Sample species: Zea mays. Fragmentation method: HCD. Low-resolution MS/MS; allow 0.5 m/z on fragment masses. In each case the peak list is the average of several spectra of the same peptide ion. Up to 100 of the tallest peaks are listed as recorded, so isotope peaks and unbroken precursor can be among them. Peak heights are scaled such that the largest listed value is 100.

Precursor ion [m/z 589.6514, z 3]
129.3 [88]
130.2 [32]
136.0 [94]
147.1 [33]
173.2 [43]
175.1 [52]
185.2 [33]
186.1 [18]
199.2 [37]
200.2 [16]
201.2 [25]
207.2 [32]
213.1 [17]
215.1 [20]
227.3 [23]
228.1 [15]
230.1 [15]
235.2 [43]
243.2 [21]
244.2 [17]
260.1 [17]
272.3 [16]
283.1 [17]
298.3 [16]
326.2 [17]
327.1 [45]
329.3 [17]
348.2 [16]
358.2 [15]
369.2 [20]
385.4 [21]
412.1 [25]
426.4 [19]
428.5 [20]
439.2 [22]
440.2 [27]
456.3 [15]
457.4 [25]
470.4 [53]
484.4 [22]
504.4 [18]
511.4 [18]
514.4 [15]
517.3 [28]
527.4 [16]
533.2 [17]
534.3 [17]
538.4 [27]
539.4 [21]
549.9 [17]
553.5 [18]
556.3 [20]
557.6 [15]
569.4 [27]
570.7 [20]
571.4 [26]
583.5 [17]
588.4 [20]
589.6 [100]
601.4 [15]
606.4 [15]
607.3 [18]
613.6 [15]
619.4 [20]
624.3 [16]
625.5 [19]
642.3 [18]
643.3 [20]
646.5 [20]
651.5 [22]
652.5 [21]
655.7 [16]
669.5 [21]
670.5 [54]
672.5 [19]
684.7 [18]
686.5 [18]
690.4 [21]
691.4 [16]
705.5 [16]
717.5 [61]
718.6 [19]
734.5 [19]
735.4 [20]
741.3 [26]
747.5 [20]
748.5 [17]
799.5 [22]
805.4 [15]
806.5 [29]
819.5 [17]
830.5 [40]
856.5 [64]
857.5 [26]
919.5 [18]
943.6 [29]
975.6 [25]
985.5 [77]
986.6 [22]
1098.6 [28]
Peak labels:
175.1 → y1 +R
369.2 → y3 +GH
185.2 → y3 2+
470.4 → y4 +T
569.4 → y5 +V
670.5 → y6 +T
799.5 → y7 +E
856.5 → y8 +G
985.5 → y9 +E
1098.6 → y10 +I
606.4 → y11 2+ +I
230.1 → b2 +QT
457.4 → b4 +NL
556.3 → b5 +V
669.5 → b6 +I
456.3 → b8 2+ +IE
326.2 → b3-H2O
440.2 → b4-NH3
538.4 → b5-H2O
857.5 → y8 iso1
986.6 → y9 iso1
Interpretation: QTNLVIIEGETVTGHR - 99%
Calculated mass: 1765.9323 Da | Bonds covered: 12 of 15 | Order taken from the database: Q1-T2, N3-L4, G14-H15